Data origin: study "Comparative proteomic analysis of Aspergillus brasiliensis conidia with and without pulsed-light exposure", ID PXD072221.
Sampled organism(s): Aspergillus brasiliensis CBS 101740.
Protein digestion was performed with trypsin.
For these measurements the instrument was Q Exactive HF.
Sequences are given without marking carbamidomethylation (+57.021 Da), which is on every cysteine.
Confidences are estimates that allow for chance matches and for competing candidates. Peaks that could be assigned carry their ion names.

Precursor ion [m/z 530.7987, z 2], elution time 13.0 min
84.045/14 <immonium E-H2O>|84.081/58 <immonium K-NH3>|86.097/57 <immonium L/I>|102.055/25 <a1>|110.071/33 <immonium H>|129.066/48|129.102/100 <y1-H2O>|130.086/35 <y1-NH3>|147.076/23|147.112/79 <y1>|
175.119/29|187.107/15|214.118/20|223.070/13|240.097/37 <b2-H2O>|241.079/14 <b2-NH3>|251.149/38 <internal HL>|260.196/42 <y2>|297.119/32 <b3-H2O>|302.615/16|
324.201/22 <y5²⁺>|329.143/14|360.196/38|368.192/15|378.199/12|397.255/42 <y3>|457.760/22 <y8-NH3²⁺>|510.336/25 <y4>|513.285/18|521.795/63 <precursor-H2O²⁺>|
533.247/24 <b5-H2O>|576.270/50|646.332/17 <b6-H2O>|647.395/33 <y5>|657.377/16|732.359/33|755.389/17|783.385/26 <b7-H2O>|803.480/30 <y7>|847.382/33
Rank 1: EQGVHLHLK
Estimated confidence: 99%
Mods: none; Formula: C47H77N15O13; Calculated monoisotopic mass: 1059.5825 Da; Bond coverage: 6 of 8; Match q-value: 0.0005; Precursor neutral mass: 1059.583 Da; Stretches of unproven order: E1-Q2, G3-V4